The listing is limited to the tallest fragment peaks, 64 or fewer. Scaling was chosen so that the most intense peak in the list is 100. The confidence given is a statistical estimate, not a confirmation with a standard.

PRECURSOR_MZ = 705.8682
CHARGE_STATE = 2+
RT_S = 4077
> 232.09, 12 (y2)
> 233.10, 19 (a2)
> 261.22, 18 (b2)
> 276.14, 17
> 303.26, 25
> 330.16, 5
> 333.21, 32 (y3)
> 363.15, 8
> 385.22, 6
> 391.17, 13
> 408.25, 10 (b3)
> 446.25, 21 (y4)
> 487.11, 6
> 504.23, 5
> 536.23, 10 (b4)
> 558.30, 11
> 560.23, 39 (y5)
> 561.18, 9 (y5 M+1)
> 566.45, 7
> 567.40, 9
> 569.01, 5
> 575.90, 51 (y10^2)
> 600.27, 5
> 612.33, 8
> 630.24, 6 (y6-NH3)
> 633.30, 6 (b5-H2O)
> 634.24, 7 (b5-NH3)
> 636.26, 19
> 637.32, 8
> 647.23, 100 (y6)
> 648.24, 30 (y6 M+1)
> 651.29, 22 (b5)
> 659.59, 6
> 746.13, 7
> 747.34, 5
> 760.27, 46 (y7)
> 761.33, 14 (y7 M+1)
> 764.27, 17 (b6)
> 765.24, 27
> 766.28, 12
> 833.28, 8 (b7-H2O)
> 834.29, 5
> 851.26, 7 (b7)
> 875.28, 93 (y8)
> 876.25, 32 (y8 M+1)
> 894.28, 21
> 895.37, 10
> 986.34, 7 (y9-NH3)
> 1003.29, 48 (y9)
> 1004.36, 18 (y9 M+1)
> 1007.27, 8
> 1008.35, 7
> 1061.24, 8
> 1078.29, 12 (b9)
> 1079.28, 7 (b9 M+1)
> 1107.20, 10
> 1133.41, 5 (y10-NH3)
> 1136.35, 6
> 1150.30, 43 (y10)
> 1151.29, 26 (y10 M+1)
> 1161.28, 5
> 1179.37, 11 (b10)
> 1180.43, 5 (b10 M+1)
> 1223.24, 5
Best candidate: FLFQDLSNLTGR (confident, 99%)
Molecular formula: C64H99N17O19
Theoretical neutral mass: 1409.7303 Da
Share of listed intensity explained: 72%
Cleavages seen: 9 of 11
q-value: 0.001
From protein: Transcriptional regulator, TetR family (PP_5006, Q88D22)
Residues: 94-105

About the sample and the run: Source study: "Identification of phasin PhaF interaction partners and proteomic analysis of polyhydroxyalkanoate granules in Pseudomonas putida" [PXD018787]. Species: Pseudomonas putida KT2440. Sample conditions: strain: KT2440; material: soluble cell lysate, Ni-Sepharose eluate; treatment: His6-PhaF bait pull-down; medium: M63 nitrogen-limited minimal medium with 15 mM sodium octanoate; time: 24 hours; extract: Ni-Sepharose affinity elution. Proteins were cut into peptides with trypsin. Fragment spectra were generated by CID and measured on LTQ Orbitrap Velos. The fragment scans are low resolution (about ±0.5 m/z).